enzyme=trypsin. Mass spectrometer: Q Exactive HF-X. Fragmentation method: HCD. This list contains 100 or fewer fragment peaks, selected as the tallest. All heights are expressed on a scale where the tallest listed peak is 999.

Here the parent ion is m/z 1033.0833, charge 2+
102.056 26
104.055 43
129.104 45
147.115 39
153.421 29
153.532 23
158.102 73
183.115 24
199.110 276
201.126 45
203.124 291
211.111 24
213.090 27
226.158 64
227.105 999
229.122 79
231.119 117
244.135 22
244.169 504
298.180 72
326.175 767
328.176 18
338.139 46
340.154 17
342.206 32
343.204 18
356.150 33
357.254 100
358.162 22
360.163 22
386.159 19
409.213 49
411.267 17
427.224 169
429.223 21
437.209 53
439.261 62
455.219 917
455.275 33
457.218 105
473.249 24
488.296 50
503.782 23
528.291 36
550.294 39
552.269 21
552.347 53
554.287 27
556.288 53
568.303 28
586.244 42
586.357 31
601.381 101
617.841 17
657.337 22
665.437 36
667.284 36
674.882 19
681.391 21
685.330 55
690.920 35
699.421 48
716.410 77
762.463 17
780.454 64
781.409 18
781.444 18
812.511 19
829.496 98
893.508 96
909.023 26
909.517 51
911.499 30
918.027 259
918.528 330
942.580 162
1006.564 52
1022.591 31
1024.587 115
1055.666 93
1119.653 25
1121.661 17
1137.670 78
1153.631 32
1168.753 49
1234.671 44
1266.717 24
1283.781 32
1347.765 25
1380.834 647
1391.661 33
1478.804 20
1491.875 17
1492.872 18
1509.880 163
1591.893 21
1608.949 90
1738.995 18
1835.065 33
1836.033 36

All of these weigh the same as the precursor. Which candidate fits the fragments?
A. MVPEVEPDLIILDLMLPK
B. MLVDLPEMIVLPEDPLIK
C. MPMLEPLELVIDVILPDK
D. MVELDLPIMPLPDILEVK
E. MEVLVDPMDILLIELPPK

(A)
Ion matches (b and y): 20 for A, 1 for B, 1 for C, 8 for D and 4 for E.

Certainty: 0.99
Identified fragments: 147.12: y1, 244.17: y2, 357.25: y3, 488.30: y4, 601.38: y5, 716.41: y6, 829.50: y7, 942.58: y8, 1055.67: y9, 1168.75: y10, 1283.78: y11, 1380.83: y12, 690.92: y12^2+, 1509.88: y13, 1608.95: y14, 918.03: y16^2+, 231.12: b2, 328.18: b3, 457.22: b4, 556.29: b5, 685.33: b6, 129.10: y1-18, 226.16: y2-18, 1491.88: y13-18, 909.02: y16-18^2+, 909.52: y16-17^2+, 203.12: a2, 429.22: a4, 528.29: a5, 657.34: a6, 326.18: internal VPE, 342.21: internal DLI, 360.16: internal DLM, 439.26: internal PDLI, 455.22: internal PEVE, 455.28: internal LMLP, 473.25: internal LDLM, 552.27: internal PEVEP, 552.35: internal PDLII, 102.06: imm(E), 104.06: imm(M), 918.53: y16^2+ iso1, 1492.87: y13-18 iso1